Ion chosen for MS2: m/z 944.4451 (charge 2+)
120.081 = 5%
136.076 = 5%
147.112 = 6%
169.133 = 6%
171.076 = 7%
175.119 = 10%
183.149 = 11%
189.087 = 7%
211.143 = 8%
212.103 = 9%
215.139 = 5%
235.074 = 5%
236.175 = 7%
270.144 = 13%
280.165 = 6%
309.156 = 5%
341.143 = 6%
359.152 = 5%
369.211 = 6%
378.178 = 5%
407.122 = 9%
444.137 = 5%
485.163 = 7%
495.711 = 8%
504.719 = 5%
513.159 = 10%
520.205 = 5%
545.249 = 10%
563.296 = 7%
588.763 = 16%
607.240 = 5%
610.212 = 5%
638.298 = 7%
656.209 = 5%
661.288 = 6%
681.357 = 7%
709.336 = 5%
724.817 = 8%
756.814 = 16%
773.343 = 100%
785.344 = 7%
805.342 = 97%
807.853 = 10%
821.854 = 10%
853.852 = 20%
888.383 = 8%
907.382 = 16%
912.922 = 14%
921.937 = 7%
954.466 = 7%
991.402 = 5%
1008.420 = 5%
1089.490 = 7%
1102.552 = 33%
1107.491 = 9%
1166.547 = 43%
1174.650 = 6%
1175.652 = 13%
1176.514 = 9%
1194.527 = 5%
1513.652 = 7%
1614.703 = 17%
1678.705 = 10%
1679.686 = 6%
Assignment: M[+15.9949]SGDLSSNVTVSVTSSTIS (0.90)
Mods: oxidation on M1; Calculated mass: 1886.8779 Da; Backbone bonds with an ion: 8 of 18; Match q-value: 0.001; Protein: Keratin, type II cytoskeletal 2 epidermal (KRT2, P35908); Species: Homo sapiens; Specificity: one end was not made by the enzyme; Order not shown by the fragments: M1-S2, G3-D4, S7-V9, V13-S19
Fragment annotation:
ion	m/z
b(2)-CH4SO	171.08
b(2)	235.07
b(4)	407.12
b(5)	520.21
b(6)	607.24
b(9)	907.38
b(10)-NH3	991.40
b(10)	1008.42
b(11)-H2O	1089.49
b(11)	1107.49
b(12)-H2O	1176.51
b(12)	1194.53

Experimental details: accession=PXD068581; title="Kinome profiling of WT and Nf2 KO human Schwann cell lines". Organism(s): Homo sapiens. Recorded for this sample: strain: hTERT ipn02.3 2lambda Schwann cell line; material: cultured Schwann cells; genotype: NF2 knockout; clone: NF2 knockout clone 3; medium: DMEM with 10% fetal bovine serum; extract: multiplexed kinase inhibitor bead (MIB) enrichment. The proteins were cleaved with trypsin. The fragmentation method was HCD, and the measurements were made on Q Exactive HF.